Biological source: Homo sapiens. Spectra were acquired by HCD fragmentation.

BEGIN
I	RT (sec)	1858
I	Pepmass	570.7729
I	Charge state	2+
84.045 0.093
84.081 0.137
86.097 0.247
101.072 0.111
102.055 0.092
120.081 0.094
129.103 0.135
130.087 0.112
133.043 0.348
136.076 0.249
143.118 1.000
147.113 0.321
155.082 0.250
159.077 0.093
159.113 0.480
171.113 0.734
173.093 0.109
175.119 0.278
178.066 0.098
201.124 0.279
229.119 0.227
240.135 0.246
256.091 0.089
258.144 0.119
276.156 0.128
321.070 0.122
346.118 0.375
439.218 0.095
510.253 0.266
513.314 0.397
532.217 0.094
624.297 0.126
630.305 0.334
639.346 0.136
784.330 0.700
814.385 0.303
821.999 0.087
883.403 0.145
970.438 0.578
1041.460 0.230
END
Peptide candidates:
* VASVC[+57.0215]NAYEK (confident)
Monoisotopic mass: 1139.5281 Da
Precursor mass error: +2.7 ppm
Share of listed intensity explained: 63%
Bond coverage: 9 of 9
Observed mass: 1139.531 Da
Stretches of unproven order: none
Peak labels: 84.045 = E-18 immonium, 84.081 = K-17 immonium, 102.055 = E immonium, 129.103 = y1-18, 130.087 = y1-17, 133.043 = C(cam) immonium, 136.076 = Y immonium, 143.118 = a2, 147.113 = y1, 159.077 = int AS, 171.113 = b2, 240.135 = b3-18, 258.144 = b3, 276.156 = y2, 346.118 = int C[+57.0215]NA, 439.218 = y3, 510.253 = y4, 624.297 = y5, 784.330 = y6, 883.403 = y7, 970.438 = y8, 1041.460 = y9